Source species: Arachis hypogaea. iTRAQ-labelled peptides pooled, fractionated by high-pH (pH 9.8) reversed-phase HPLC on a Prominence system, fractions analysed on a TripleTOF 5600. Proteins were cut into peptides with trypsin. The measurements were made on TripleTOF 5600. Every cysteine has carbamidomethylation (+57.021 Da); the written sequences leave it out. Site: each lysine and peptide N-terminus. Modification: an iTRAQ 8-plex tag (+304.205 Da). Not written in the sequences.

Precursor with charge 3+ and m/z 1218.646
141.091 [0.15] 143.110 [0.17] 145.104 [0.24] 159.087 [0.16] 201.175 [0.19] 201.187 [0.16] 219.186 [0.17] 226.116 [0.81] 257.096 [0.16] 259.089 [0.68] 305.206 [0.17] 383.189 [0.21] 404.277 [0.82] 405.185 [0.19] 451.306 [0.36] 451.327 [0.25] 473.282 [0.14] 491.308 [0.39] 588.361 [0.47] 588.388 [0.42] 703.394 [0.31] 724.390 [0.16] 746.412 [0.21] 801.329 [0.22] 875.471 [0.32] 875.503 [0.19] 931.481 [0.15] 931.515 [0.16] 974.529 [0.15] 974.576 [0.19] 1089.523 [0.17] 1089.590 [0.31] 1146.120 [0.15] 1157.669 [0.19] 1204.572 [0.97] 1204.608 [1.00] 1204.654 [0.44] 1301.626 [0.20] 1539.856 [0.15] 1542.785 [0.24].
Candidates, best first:
* VSPSAEVDDPQLVAWSEPVADLLDLDHK | very likely, 90%
Modified residues: only the fixed ones
Calculated monoisotopic mass: 3652.9086 Da
Cleavages seen: 15 of 27
Observed mass: 3652.916 Da
Residues the ladder does not order: S4-E6, Q11-L12, V13-E17, P18-D21, D24-L25
Peak annotations:
  226.12 int. PQ
  383.19 int. PVAD
  404.28 b1
  451.31 y1
  491.31 b2
  588.36 b3
  588.39 y2
  703.39 y3
  875.47 b6
  931.52 y5
  974.53 b7
  1089.59 b8
  1157.67 y7
  1204.61 b9
  1301.63 b10
  1539.86 y11
  1542.79 b12